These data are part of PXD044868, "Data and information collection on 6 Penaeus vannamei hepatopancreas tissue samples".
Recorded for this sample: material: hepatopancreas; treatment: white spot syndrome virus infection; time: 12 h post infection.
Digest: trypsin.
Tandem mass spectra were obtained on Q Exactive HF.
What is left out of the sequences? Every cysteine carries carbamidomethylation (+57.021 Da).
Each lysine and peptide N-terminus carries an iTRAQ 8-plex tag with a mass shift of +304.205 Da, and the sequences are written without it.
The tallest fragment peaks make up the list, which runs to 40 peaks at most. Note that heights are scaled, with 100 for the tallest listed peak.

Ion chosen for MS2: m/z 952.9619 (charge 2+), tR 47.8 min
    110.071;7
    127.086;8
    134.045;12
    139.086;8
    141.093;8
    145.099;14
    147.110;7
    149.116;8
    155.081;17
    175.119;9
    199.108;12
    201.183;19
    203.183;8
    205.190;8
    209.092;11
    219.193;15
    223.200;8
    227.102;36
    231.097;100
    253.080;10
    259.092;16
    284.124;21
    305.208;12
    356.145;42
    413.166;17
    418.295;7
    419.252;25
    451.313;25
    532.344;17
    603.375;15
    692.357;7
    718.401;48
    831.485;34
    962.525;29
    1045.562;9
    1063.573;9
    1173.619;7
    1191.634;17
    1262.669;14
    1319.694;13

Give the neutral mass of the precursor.
Applying (m/z − 1.00728) × 2 yields 1903.909 Da.

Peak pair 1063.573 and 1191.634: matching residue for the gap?
Delta = 128.061; match: glutamine (Q) (residue mass 128.059).

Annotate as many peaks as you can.
y1: 134.05
y2: 231.10
b1: 419.25
b2: 532.34
b3: 603.38
b4: 718.40
b5: 831.49
b6: 962.53
b7: 1063.57
b8: 1191.63
b9: 1262.67
b10: 1319.69
b7-H2O: 1045.56
b8-H2O: 1173.62
int. GP-CO: 127.09
int. GP: 155.08
int. PE-CO: 199.11
int. PE-H2O: 209.09
int. PE: 227.10
int. EE: 259.09
int. GPE: 284.12
int. PEE: 356.15
int. GPEE: 413.17

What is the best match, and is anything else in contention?
NIADLMTQAGPEEPD
Probability: 99%

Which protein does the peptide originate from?
Putative heat shock factor-binding protein 1-like (C7M84_015315, A0A3R7PCG6), residues 70 to 84.

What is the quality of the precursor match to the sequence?
A theoretical m/z of 952.9643 puts the error at -2.5 ppm.